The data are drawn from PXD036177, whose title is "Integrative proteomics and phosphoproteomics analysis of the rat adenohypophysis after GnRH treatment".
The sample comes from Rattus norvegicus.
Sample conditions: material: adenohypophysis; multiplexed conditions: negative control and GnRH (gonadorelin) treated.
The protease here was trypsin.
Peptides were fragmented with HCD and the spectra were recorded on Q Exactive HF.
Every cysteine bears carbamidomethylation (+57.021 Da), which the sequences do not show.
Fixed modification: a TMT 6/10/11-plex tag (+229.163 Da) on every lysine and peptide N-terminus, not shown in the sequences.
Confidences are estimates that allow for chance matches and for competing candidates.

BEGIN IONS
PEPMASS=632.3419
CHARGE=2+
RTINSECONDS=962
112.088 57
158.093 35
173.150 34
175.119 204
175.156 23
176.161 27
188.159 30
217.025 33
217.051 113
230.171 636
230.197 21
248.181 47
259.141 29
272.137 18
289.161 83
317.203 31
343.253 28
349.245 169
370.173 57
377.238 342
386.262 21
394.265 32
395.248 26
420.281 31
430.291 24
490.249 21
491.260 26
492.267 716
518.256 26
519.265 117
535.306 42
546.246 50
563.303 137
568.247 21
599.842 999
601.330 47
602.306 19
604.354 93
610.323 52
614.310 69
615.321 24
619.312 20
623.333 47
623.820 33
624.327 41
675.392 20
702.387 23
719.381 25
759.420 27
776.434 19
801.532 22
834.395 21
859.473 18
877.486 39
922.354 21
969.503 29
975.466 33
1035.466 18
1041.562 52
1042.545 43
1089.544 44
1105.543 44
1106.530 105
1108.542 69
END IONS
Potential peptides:
1. SISSATTPDR, good
Mods: only the fixed ones; Molecular formula: C49[13C]4H91N14[15N]O20; Matched intensity: 26%; Cleavages seen: 7 of 9; From protein: MAP/microtubule affinity-regulating kinase 3 (Mark3, Q8VHF0); Taxon: Rattus norvegicus; Specificity: one end was not made by the enzyme; Stretches of unproven order: P8-D9
Fragment ions: immonium R-NH3 = 112.088 | y1-NH3 = 158.093 | y1 = 175.119 | cleaved tag = 230.171 | y2-H2O = 272.137 | b1 = 317.203 | y3-NH3 = 370.173 | b2 = 430.291 | b4 = 604.354 | p-H2O 2+ = 623.333 | p-NH3 2+ = 623.820 | p-NH3 2+ isotope = 624.327 | b5 = 675.392 | b6 = 776.434 | y8 = 834.395 | b7-H2O = 859.473 | b7 = 877.486 | b9 = 1089.544